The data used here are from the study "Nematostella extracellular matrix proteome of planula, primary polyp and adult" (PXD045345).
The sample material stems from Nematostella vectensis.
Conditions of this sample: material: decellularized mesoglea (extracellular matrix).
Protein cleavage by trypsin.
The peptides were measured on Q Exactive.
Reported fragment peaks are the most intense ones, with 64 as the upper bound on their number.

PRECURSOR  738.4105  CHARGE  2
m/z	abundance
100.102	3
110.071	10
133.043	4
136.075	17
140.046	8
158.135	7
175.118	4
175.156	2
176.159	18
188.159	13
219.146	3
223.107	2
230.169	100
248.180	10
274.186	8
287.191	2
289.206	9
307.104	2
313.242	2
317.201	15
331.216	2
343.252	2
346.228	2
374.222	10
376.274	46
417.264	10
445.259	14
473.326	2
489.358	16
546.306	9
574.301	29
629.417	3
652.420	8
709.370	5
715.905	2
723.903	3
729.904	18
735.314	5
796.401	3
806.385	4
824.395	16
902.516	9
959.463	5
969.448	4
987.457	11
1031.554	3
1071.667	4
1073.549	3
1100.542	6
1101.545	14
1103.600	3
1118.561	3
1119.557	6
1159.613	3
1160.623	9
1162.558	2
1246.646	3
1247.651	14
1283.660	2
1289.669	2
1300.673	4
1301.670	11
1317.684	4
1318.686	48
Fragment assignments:
376.274 y1
489.358 y2
652.420 y3
902.516 y5
1031.554 y6
1159.613 y8
317.201 b1
374.222 b2
445.259 b3
574.301 b4
824.395 b6
987.457 b7
1100.542 b8
806.385 b6-18
969.448 b7-18
289.206 a1
346.228 a2
417.264 a3
546.306 a4
796.401 a6
959.463 a7
136.075 immonium Y
230.169 cleaved tag
Candidate sequences:
1. [+229.1629]-SGAEYSYLK[+229.1629]	0.99
Share of listed intensity explained: 56%
Backbone bonds with an ion: 7 of 8
Order taken from the database: Y5-S6